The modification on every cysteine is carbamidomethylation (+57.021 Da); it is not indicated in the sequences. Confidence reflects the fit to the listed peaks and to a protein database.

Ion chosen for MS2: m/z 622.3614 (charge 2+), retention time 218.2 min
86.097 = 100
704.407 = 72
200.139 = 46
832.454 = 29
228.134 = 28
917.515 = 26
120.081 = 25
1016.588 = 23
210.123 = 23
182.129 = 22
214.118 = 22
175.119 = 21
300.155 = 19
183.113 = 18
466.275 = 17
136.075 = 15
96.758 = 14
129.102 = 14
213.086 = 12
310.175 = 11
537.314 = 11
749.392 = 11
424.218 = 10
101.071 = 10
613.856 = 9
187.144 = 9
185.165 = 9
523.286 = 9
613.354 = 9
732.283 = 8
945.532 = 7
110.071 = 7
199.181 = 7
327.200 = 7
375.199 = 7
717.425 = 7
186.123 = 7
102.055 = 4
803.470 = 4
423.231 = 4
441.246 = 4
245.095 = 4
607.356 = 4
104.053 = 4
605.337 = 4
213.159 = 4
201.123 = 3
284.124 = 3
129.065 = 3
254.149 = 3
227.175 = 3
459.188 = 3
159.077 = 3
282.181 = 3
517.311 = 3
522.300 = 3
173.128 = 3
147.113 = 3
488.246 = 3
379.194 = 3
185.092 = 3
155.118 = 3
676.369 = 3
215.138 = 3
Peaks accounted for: 175.119 = y1, 607.356 = y5, 704.407 = y6, 803.470 = y7, 917.515 = y8, 1016.588 = y9, 228.134 = b2, 327.200 = b3, 441.246 = b4, 210.123 = b2-H2O, 310.175 = b3-NH3, 423.231 = b4-H2O, 424.218 = b4-NH3, 522.300 = b5-H2O, 523.286 = b5-NH3, 101.071 = a1, 200.139 = a2, 613.354 = p-H2O++, 613.856 = p-NH3++, 185.092 = PS internal, 186.123 = VN-CO internal, 214.118 = VN internal, 120.081 = imm F
Likeliest peptide: QVVNVPSFVVR
Estimated confidence: near certain
Alternative assignments: none found
Modified residues: none; Chemical formula: C57H94N16O15; Mass error: -0.2 ppm; From protein: Small ribosomal subunit protein uS4 (TRIADDRAFT_35517, B3RPS2); Position in protein: 137-147; Measured neutral mass: 1242.708 Da

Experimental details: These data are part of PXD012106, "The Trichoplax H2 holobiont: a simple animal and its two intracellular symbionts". organism=Trichoplax sp. H2. Protein digestion was performed with trypsin. Note that the data were acquired on Q Exactive with HCD fragmentation.